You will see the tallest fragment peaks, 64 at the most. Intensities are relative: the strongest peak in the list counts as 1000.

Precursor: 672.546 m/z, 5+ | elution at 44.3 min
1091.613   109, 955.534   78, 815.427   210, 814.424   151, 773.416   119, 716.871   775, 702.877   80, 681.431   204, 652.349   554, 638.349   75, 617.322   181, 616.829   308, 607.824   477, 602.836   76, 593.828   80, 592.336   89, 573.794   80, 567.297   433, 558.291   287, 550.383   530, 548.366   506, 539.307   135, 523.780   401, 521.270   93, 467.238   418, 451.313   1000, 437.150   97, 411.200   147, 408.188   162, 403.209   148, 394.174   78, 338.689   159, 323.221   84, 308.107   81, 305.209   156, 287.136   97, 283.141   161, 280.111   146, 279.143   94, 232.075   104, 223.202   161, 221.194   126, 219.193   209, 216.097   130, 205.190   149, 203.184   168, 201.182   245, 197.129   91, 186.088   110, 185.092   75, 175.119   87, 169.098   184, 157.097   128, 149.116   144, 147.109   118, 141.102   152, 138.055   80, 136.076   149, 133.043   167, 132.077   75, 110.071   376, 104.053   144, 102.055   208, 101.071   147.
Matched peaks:
- 451.313: y(1)
- 550.383: y(2)
- 681.431: y(3)
- 1091.613: y(7)
- 539.307: b(2)
- 338.689: b(3)++
- 403.209: b(4)++
- 467.238: b(5)++
- 523.780: b(6)++
- 567.297: b(7)++
- 616.829: b(8)++
- 652.349: b(9)++
- 716.871: b(10)++
- 773.416: b(11)++
- 558.291: b(7)-H2O++
- 607.824: b(8)-H2O++
- 815.427: b(12)-NH3++
- 141.102: int(PA-CO)
- 169.098: int(PA)
- 186.088: int(NA)
- 216.097: int(TN)
- 232.075: int(AC(+57.02))
- 280.111: int(C(+57.02)F-CO)
- 283.141: int(PAN)
- 287.136: int(TNA)
- 308.107: int(C(+57.02)F)
- 411.200: int(PANQ)
- 437.150: int(C(+57.02)FE)
- 101.071: imm. Q
- 102.055: imm. E
- 104.053: imm. M
- 110.071: imm. H
- 133.043: imm. C(cam)
- 136.076: imm. Y
- 305.209: cleaved tag
What it could be:
* (+304.21)-AYHEQLSVAEITNAC(+57.02)FEPANQMVK(+304.21) (0.99)
Mods: an iTRAQ 8-plex tag on the N-terminus, carbamidomethylation on C15 and an iTRAQ 8-plex tag on K24
Theoretical neutral mass: 3357.6947 Da
Share of listed intensity explained: 71%
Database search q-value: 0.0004
Order not fixed by the main ion series: A1-Y2, T12-E17, P18-Q21

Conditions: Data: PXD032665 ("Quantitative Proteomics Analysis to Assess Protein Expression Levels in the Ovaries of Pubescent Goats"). The sample originates from Capra hircus. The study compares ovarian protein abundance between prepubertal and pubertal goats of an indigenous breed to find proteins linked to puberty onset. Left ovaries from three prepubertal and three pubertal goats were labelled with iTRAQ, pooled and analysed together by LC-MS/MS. Recorded for this sample: strain: Anhui white goat; material: ovary; itraq mix: prepubertal and pubertal ovaries. The sample was digested using trypsin. MS instrument: Q Exactive HF.